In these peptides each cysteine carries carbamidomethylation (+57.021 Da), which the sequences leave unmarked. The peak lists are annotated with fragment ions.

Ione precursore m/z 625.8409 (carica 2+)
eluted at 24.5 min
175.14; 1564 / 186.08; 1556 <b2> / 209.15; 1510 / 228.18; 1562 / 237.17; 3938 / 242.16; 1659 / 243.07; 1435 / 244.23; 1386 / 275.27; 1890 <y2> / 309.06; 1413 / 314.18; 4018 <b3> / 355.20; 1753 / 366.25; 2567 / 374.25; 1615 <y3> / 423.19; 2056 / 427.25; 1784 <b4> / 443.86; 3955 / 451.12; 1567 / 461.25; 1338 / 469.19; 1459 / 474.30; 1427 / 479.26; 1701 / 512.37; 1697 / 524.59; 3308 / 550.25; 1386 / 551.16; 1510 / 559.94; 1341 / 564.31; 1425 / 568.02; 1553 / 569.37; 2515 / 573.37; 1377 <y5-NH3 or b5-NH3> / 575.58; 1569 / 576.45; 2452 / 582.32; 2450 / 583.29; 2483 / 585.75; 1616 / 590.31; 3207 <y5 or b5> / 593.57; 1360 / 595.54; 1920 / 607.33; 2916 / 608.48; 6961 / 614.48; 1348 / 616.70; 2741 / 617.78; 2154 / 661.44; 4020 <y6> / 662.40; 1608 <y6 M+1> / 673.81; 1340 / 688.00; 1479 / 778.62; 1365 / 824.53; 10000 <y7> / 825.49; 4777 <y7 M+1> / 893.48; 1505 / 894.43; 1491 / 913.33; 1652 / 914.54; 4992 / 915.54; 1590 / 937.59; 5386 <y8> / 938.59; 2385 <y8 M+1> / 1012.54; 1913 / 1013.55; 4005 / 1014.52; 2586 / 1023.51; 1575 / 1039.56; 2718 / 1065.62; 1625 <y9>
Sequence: ANQLYATDVKK (confidence 99%)
Modifications: none
Calculated monoisotopic mass: 1249.6667 Da
Mass error: +0.5 ppm
Share of listed intensity explained: 30%
Cleavages seen: 6 of 10
Observed mass: 1249.667 Da

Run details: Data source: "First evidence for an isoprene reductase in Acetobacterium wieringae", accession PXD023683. Sample conditions: organism: enrichment culture (Acetobacterium wieringae and Comamonas sp.); material: cells; medium: H2/bicarbonate minimal medium; treatment: isoprene; time: 10 days. Protease used: trypsin. Fragment spectra were generated by HCD and measured on Orbitrap Fusion Lumos. Fragment m/z values are accurate only to about 0.5.